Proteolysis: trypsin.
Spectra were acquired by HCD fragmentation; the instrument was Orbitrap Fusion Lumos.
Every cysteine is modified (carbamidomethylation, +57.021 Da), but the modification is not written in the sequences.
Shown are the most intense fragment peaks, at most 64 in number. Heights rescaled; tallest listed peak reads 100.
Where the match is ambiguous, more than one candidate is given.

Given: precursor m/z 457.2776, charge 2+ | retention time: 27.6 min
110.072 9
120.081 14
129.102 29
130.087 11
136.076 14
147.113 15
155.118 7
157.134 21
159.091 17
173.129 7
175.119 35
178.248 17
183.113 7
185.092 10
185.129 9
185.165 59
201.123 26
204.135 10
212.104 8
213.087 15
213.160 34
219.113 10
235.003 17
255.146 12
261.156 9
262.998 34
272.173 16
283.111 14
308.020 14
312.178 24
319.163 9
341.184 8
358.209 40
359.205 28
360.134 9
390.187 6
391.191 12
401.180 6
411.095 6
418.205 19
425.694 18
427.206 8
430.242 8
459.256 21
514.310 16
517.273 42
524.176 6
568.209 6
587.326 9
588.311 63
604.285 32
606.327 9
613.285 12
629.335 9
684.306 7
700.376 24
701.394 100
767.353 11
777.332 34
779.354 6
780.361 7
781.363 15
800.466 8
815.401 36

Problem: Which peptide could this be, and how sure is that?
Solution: {"LVLASASPR": 0.99}

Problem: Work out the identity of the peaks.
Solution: {"y1": 175.119, "a2": 185.165, "b2": 213.160, "y2-NH3": 255.146, "y2": 272.173, "y3": 359.205, "y4": 430.242, "y5": 517.273, "y6": 588.311, "y7": 701.394, "y8": 800.466}

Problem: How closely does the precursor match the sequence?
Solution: Referenced to the computed m/z of 457.2769, the error is +1.5 ppm.